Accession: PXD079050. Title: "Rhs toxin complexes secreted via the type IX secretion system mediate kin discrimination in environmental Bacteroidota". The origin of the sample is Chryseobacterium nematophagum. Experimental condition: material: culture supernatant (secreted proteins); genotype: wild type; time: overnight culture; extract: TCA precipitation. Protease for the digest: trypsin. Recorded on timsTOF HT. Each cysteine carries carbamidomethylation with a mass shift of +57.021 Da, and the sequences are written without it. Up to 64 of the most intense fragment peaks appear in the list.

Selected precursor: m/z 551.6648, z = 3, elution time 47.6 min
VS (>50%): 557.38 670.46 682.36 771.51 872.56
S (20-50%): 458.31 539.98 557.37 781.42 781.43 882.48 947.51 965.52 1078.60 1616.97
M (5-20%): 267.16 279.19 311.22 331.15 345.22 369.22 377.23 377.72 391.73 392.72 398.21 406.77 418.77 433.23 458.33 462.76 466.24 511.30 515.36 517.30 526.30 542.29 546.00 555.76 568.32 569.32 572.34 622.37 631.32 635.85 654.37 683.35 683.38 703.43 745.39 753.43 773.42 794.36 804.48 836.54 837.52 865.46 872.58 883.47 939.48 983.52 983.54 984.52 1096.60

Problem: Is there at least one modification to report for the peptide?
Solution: Nope.

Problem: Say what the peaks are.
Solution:
mz,ion
345.22,y(3)
458.31,y(4)
557.38,y(5)
279.19,y(5)^2
670.46,y(6)
771.51,y(7)
872.56,y(8)
398.21,b(4)
511.30,b(5)
568.32,b(6)
682.36,b(7)
781.43,b(8)
882.48,b(9)
983.52,b(10)
1096.60,b(11)
865.46,b(9)-NH3
433.23,b(9)-NH3^2
965.52,b(10)-H2O
1078.60,b(11)-H2O
654.37,a(7)
753.43,a(8)
546.00,precursor-NH3^3
984.52,b(10) M+1

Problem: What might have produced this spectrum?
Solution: GRPSLGNVTTIVLGIR
Match probability: 0.99